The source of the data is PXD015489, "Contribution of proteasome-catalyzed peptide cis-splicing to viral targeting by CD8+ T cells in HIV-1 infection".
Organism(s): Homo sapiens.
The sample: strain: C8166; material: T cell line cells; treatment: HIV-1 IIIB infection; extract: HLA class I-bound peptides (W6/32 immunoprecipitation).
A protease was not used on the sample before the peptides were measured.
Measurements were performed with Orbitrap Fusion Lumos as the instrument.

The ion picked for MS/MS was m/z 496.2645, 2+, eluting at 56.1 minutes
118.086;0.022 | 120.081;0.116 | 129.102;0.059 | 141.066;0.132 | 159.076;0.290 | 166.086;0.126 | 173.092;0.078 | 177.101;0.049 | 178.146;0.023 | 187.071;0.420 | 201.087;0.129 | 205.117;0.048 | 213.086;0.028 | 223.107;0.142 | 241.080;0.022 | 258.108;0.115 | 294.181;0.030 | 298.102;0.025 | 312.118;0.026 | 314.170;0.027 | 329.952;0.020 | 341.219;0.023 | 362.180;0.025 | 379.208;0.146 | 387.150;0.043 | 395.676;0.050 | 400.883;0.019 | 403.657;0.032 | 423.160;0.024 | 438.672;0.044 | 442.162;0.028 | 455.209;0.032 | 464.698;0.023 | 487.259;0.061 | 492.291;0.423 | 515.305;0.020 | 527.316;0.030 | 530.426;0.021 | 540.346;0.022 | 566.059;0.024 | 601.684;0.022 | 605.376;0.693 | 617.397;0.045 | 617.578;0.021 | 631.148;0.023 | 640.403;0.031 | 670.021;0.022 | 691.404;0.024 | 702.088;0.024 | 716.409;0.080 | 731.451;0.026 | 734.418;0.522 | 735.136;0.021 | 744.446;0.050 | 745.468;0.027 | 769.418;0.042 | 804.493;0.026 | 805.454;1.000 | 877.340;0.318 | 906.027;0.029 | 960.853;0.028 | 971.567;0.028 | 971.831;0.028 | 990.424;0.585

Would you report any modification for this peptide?
No modification to report.

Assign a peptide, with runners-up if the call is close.
GEAELLRGF
Match confidence: high, 99%

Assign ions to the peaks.
166.09: y1
223.11: y2
379.21: y3
492.29: y4
605.38: y5
734.42: y6
805.45: y7
187.07: b2
258.11: b3
387.15: b4
769.42: b7
362.18: y3-NH3
716.41: y6-H2O
159.08: a2
487.26: precursor-H2O++
173.09: int. EA-CO
201.09: int. EA
314.17: int. AEL
120.08: imm F

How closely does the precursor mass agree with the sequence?
Against the calculated m/z of 496.2640, the error is +1.0 ppm.

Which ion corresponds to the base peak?
Peak at m/z 805.454, assigned y7: the last 7 residues (AELLRGF), charge 1+.